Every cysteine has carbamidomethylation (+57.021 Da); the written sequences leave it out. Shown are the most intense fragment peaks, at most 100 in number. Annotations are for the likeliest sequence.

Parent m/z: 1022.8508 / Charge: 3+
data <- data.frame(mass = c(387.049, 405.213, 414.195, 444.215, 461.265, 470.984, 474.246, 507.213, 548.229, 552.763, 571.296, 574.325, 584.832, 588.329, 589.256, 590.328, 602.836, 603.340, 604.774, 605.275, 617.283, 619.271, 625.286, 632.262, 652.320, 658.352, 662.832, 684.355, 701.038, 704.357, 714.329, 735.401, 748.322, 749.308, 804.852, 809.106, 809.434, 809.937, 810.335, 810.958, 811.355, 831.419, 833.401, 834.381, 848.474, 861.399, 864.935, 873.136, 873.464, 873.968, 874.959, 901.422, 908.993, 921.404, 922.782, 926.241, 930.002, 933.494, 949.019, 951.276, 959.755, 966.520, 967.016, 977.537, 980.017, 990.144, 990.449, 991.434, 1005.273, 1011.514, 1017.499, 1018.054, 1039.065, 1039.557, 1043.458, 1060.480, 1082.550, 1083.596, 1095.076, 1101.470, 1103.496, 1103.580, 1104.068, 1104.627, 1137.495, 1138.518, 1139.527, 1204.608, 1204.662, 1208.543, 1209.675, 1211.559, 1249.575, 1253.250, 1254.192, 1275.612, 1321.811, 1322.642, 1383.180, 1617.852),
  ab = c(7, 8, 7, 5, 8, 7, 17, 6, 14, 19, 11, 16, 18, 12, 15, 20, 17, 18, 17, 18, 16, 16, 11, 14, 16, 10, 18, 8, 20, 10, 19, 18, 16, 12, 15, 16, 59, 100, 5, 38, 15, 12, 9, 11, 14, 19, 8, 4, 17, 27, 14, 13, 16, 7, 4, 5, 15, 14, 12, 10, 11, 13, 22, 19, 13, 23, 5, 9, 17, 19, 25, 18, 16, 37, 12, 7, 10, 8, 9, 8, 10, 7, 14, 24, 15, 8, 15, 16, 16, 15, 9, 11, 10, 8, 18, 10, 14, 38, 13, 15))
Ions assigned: 588.329 = y5, 735.401 = y6 +F, 848.474 = y7 +L, 574.325 = y9^2 +K(carb)Q, 1204.662 = y10 +G, 602.836 = y10^2, 1617.852 = y14, 809.434 = y14^2, 873.464 = y15^2 +Q, 930.002 = y16^2 +I, 1039.065 = y18^2 +FA, 1103.580 = y19^2 +E, 1383.180 = y24^2, 548.229 = b5, 619.271 = b6 +A, 748.322 = b7 +E, 861.399 = b8 +L, 990.449 = b9 +E, 1137.495 = b10 +F, 1208.543 = b11 +A, 864.935 = y15-NH3^2, 1095.076 = y19-NH3^2, 833.401 = a8, 414.195 = int PNTT, 603.340 = y10^2 isotope, 809.937 = y14^2 isotope, 873.968 = y15^2 isotope
Hits:
1) VTTMDAELEFAIQPNTTGK(carb)QLFDQVVK (confidence 70%)
Neutral mass: 3065.531 Da

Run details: The sample was digested using trypsin. Data were collected on maXis.